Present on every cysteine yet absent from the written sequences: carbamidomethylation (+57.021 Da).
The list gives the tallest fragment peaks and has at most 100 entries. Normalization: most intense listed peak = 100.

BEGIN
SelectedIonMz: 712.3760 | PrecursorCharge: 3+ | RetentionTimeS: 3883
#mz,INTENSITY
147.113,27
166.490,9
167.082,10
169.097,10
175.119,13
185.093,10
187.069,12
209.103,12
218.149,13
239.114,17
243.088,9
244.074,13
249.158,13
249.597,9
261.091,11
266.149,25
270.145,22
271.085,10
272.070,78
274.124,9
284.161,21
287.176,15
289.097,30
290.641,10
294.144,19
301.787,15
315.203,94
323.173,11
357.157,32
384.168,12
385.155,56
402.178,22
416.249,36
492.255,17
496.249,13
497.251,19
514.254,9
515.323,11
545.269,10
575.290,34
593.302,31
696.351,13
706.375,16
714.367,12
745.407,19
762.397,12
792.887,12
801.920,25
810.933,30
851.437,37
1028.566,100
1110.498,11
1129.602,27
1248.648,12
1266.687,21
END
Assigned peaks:
1028.566 → y10
315.203 → y3
272.070 → b2-NH3
385.155 → b3-NH3
851.437 → b8-H2O
416.249 → y4
593.302 → int. PSVAHT
810.933 → y16^2+
289.097 → b2
147.113 → y1
1129.602 → y11
266.149 → int. PSV-H2O
801.920 → y16-H2O^2+
270.145 → int. TPA
402.178 → b3
284.161 → int. PSV
1266.687 → y12
497.251 → b4-H2O
745.407 → y7
239.114 → int. HT
492.255 → int. PSVAH
706.375 → parent-H2O^3+
249.158 → y5-H2O^2+
218.149 → y2
209.103 → int. AH
1248.648 → y12-H2O
762.397 → y15^2+
384.168 → b3-H2O
515.323 → y5
271.085 → b2-H2O
167.082 → int. PS-H2O
185.093 → int. PS
545.269 → b10-H2O^2+
169.097 → int. PA
274.124 → int. CL
514.254 → int. PSVTE
Peptide call: QCLLPSVAHTPSVTEVTPAK
Confidence: 99%
Competing matches: -
Formula: C93H155N25O30S | Precursor error: -1.4 ppm | Cleavages seen: 13 of 19 | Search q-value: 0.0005 | From protein: Retinitis pigmentosa 1-like 1 protein (Rp1l1, Q8CGM2) | Position in protein: 23-42 | Measured neutral mass: 2134.106 Da | Order not fixed by the main ion series: Q1-C2, S6-A8, P11-V13, T14-E15

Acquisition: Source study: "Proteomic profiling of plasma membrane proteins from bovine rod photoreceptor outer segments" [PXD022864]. The study's record names Bos taurus and Mus musculus. Digestion of the proteins employed trypsin. Instrument and fragmentation method: Q Exactive HF, HCD.